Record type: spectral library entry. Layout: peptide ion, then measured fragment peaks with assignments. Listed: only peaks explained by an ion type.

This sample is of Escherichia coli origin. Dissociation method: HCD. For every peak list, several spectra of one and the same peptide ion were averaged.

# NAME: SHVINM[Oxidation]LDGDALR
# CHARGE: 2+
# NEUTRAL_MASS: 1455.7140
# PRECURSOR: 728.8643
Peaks
110.07 [24] = imm(H)
112.09 [3] = imm(R-NH3)
157.13 [5] = int AL-CO
158.09 [6] = y1-NH3
175.12 [28] = y1
185.13 [5] = int AL
197.10 [12] = a2
201.12 [8] = int LD-CO
207.09 [4] = b2-H2O
209.14 [6] = int HV-CO
225.10 [100] = b2
228.13 [3] = int IN
229.12 [2] = int LD
233.13 [14] = int M[Oxidation]L-CO
237.13 [4] = int HV
244.09 [3] = int GDA
261.12 [13] = int M[Oxidation]L
271.18 [3] = y2-NH3
288.20 [3] = y2
306.16 [4] = b3-H2O
324.17 [45] = b3
359.24 [19] = y3
437.25 [4] = b4
531.29 [23] = y5
646.32 [8] = y6
759.40 [5] = y7
842.44 [6] = y8-CH4SO
956.48 [18] = y9-CH4SO
1020.48 [4] = y9
1069.56 [24] = y10-CH4SO
1133.57 [4] = y10
1168.63 [16] = y11-CH4SO
Confidence in the match: almost certain